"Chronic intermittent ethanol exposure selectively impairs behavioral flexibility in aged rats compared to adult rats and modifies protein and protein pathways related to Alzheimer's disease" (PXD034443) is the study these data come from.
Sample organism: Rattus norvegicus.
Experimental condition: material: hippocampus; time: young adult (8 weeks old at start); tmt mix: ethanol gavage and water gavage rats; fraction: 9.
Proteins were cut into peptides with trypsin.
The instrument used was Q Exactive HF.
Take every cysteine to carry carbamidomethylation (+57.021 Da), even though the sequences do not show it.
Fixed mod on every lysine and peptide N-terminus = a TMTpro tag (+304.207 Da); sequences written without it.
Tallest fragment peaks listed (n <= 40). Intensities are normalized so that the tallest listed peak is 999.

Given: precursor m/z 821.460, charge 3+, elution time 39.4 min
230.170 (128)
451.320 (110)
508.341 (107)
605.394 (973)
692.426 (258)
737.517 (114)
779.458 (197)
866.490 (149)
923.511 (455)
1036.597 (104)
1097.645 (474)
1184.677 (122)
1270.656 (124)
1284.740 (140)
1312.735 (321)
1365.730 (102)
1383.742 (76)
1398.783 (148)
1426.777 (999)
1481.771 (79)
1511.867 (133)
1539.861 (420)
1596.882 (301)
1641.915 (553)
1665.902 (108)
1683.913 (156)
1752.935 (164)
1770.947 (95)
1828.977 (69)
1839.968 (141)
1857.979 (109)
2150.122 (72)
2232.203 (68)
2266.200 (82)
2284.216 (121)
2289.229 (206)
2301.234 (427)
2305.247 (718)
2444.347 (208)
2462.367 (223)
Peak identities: y1 = 451.320, y2 = 508.341, y3 = 605.394, y4 = 692.426, y5 = 779.458, y6 = 866.490, y7 = 923.511, y8 = 1036.597, y11 = 1365.730, b1 = 737.517, b5 = 1097.645, b6 = 1184.677, b7 = 1312.735, b8 = 1426.777, b9 = 1539.861, b10 = 1596.882, b11 = 1683.913, b12 = 1770.947, b13 = 1857.979, b11-H2O = 1665.902, b12-H2O = 1752.935, b13-H2O = 1839.968, a7 = 1284.740, a8 = 1398.783, a9 = 1511.867, precursor = 2462.367
Proposed peptides:
1) KSTGDSQNLGSSSPGK | 99%
Mods: only the fixed ones | Molecular formula: C85[13C]21H179N23[15N]6O36 | Calculated mass: 2461.3594 Da | Cleavages seen: 12 of 15 | Protein's organism: Rattus norvegicus | Observed mass: 2461.358 Da